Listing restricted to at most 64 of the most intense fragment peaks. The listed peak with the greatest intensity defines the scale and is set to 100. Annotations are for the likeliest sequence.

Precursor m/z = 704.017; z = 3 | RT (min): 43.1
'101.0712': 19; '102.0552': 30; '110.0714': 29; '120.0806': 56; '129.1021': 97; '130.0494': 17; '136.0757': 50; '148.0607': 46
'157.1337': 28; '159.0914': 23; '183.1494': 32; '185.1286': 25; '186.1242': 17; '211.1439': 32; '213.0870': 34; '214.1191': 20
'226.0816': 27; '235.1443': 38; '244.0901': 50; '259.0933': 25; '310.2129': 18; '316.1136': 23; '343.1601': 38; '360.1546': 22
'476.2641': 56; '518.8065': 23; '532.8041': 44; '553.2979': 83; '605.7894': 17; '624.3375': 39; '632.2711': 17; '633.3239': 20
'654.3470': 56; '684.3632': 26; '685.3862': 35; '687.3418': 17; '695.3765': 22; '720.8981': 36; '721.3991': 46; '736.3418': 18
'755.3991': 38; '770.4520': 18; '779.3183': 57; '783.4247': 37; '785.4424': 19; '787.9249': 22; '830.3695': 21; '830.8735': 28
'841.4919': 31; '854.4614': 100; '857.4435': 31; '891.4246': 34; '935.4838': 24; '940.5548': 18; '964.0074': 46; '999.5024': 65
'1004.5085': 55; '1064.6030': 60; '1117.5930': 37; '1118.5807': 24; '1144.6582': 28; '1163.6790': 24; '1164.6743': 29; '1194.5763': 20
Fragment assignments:
y1 +E	148.06
y7	779.32
b2 +GK	186.12
b8	891.42
b9 +L	1004.51
b10 +I	1117.59
y1-H2O	130.05
y2-NH3	259.09
y3-NH3	316.11
imm. Q	101.07
imm. E	102.06
imm. F	120.08
Plausible peptides:
* GKDISDQFLILTPDFSGQE [90%]
Modified residues: none
Calculated monoisotopic mass: 2109.0266 Da
Intensity explained: 19%
Bond coverage: 6 of 18
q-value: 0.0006
Protein match: Prepilin-type N-terminal cleavage/methylation domain-containing protein (Amuc_0394, B2UNC1)
Location: 234-252
Organism: Akkermansia muciniphila
Stretches of unproven order: G1-K2, D3-F8, L11-T12, P13-Q18

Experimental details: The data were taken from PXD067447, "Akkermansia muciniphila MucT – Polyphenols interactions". The sample analysed here came from Akkermansia muciniphila ATCC BAA-835. Proteins were cut into peptides with trypsin. Acquisition details: instrument Orbitrap Exploris 480, fragmentation HCD.